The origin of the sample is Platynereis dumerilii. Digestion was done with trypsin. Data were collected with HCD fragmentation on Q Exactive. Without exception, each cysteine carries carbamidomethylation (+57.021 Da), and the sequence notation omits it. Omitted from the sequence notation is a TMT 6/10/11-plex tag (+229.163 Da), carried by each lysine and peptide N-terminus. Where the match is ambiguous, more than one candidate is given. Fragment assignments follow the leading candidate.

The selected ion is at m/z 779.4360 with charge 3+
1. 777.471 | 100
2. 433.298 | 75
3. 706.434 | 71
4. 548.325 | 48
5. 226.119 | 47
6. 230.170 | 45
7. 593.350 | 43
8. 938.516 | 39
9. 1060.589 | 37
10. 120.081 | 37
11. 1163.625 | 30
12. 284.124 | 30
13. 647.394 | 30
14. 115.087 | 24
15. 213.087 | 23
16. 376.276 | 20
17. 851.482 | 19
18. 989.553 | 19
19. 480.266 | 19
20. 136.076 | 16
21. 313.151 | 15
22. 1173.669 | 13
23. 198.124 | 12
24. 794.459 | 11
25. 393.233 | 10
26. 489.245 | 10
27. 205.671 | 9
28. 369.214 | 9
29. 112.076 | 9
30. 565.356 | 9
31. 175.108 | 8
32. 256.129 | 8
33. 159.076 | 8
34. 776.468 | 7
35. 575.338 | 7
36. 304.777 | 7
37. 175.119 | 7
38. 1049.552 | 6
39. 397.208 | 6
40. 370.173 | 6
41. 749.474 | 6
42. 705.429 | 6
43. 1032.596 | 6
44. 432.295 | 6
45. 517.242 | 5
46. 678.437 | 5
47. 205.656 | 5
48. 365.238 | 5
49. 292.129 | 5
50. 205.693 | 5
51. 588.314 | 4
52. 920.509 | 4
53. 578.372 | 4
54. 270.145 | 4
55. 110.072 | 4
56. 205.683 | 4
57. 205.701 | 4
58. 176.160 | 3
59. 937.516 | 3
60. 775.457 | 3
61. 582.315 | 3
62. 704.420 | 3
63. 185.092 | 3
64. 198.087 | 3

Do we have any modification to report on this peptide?
Yes. To be listed: deamidation on N7.

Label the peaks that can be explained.
imm. F 120.081, imm. Y 136.076, internal-PN(+0.98)-CO 185.092, internal-PQ-CO 198.124, internal-PN(+0.98) 213.087, internal-PQ 226.119, intact tag 230.170, internal-APN(+0.98) 284.124, internal-SGF 292.129, internal-PQS 313.151, a1 365.238, internal-PQSG 370.173, y1 376.276, b1 393.233, internal-LAPN(+0.98) 397.208, y2 433.298, b2 480.266, internal-PQSGF 517.242, y3 548.325, a3 565.356, b3-H2O 575.338, y9^2 582.315, b3 593.350, y4 647.394, a4 678.437, b4 706.434, a5 749.474, b5 777.471, y5 794.459, y6 851.482, y7-H2O 920.509, y7 938.516, b7 989.553, a8 1032.596, y8-NH3 1049.552, b8 1060.589, y9 1163.625, b9 1173.669

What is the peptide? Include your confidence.
YSILAPN(+0.98)AIPQSGFVDGK - high

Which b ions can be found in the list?
b1, b2, b3, b4, b5, b7, b8 and b9.

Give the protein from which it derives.
Myosin (A0A023PPQ5), residues 722 to 739.